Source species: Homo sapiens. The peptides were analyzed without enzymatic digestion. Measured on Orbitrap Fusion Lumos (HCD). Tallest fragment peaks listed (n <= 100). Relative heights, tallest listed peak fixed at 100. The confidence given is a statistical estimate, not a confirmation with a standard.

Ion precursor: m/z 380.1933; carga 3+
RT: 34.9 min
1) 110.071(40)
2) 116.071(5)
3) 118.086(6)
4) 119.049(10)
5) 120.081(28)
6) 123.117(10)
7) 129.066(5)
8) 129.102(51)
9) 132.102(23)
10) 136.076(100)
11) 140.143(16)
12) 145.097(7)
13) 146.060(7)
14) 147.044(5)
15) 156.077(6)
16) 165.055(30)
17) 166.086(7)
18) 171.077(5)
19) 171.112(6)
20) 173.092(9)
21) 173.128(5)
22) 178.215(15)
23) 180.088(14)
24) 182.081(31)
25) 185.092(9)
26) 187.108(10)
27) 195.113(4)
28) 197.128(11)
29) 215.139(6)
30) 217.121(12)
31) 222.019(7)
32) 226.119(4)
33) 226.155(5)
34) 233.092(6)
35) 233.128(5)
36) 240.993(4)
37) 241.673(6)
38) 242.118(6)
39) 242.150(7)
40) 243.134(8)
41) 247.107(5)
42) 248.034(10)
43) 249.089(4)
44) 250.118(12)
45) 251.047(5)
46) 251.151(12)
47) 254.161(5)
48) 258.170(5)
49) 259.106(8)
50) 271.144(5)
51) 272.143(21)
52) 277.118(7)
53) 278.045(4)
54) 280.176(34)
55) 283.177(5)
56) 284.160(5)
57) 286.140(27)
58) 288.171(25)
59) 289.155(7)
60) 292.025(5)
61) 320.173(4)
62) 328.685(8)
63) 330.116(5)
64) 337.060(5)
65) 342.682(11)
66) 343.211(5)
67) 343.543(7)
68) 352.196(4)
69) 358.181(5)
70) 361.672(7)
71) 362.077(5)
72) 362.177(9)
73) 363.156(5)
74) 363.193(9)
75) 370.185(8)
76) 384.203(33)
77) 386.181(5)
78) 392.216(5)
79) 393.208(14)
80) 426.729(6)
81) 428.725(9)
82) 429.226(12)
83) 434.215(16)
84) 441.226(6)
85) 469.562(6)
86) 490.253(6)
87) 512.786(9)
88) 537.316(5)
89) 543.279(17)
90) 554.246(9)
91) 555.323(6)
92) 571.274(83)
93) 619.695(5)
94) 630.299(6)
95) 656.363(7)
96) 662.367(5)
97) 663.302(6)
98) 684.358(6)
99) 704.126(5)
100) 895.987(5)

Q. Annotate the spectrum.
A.
182.081  y1 +Y
320.173  b2 +RY
434.215  b3 +N
571.274  b4 +H
286.140  b4 2+
684.358  b5 +I
342.682  b5 2+
393.208  b6 2+ +T
428.725  b7 2+ +A
554.246  b4-NH3
384.203  b6-H2O 2+
543.279  a4
656.363  a5
352.196  internal-HIT
110.071  immonium H
136.076  immonium Y

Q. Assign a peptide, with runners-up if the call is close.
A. RYNHITATY
Posterior probability: 0.99

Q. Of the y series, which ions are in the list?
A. y1.

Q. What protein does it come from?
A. SNF-related serine/threonine-protein kinase (SNRK, Q9NRH2), residues 321 to 329.

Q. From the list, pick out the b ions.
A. b2, b3, b4, b5, b6 and b7.